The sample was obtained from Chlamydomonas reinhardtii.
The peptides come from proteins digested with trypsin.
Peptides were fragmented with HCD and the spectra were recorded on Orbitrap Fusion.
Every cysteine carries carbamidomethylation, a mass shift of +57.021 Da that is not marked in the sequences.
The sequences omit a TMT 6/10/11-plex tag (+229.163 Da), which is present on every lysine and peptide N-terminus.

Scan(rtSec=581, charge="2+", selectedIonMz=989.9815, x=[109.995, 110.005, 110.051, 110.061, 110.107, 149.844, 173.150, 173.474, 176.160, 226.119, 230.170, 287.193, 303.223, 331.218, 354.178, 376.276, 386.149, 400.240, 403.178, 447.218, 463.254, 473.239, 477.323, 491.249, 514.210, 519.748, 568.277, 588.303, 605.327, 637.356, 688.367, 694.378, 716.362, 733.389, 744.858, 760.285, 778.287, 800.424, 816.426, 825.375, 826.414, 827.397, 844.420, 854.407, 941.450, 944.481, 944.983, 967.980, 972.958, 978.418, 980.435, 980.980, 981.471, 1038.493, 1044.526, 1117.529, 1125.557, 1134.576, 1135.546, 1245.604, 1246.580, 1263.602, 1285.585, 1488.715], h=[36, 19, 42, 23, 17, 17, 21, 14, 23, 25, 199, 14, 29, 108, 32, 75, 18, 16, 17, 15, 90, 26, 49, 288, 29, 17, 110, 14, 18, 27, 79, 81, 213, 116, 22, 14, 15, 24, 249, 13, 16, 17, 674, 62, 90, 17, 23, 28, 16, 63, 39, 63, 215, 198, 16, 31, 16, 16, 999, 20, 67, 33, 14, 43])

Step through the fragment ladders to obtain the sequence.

Given a precursor m/z of 989.9815 and a charge of 2+, the neutral mass equals 1977.948 Da.

Series: y; read from: C-terminus; start: water plus a proton (19.018):
y1 376.276: +357.258 = K(+229.16)
y2 477.323: +101.047 = T
y3 637.356: +160.033 = C(+57.02)
y4 694.378: +57.022 = G
y5 854.407: +160.029 = C(+57.02)
y7 1038.493: +184.086 = possibly P + S (order not shown)
y8 1135.546: +97.053 = P
y9 1263.602: +128.056 = Q
y11 1488.715: +225.113 = possibly P + Q (order not shown)
Difference between MH+ and the last y ion: 490.24 = possibly C(+57.02) + T, or M(+15.99) + N, after taking off the terminal +229.16 (order not shown)

Start at 1.007 (a proton) and follow the b series from the N-terminus:
b1 331.218: +330.211 = T with the terminal +229.16
b2 491.249: +160.031 = C(+57.02)
b3 588.303: +97.054 = P
b4 716.362: +128.059 = Q
b5 844.420: +128.058 = Q
b ion 1125.557: +281.137 = an unresolved gap
b ion 1285.585: +160.028 = C(+57.02)

Sequence with mass gaps: TCPQQP[gap 184.086]CGCTK.

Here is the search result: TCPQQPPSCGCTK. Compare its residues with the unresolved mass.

184.086 Da is PS, whose residues add up to 184.085.
Whole peptide: calculated 1977.948 Da, measured 1977.948.

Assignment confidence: secure
What each peak is: PQ internal at 226.119, intact tag at 230.170, a1 at 303.223, b1 at 331.218, PQQ internal at 354.178, y1 at 376.276, CPQ internal at 386.149, a2 at 463.254, b2-H2O at 473.239, y2 at 477.323, b2 at 491.249, CPQQ internal at 514.210, y7^2+ at 519.748, y8^2+ at 568.277, b3 at 588.303, y3 at 637.356, a4 at 688.367, y4 at 694.378, b4 at 716.362, y11^2+ at 744.858, a5 at 816.426, b5-H2O at 826.414, b5-NH3 at 827.397, b5 at 844.420, y5 at 854.407, precursor-H2O^2+ at 980.980, precursor-NH3^2+ at 981.471, y7 at 1038.493, y8-H2O at 1117.529, b8 at 1125.557, y8 at 1135.546, y9-H2O at 1245.604, y9-NH3 at 1246.580, y9 at 1263.602, b9 at 1285.585, y11 at 1488.715